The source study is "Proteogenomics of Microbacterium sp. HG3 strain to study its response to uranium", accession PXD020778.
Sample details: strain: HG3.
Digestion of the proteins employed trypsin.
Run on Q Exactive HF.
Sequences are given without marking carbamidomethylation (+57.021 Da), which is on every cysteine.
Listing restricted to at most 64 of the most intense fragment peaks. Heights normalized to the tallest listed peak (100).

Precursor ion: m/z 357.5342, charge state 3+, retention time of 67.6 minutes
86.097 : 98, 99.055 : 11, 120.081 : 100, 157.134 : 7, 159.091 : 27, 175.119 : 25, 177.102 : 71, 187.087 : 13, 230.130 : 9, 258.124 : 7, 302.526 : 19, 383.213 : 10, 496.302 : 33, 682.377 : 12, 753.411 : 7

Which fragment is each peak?
y1 175.119
y3 383.213
y4 496.302
y5 682.377
y6 753.411
b2-H2O 187.087
a2 177.102
int. AW-CO 230.130
int. AW 258.124
immonium L/I 86.097
immonium F 120.081
immonium W 159.091

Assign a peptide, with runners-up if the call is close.
GFIAWLAHR
Posterior probability: 99%
Competing matches: none

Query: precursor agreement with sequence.
With a calculated m/z of 357.5347, the error comes to -1.3 ppm.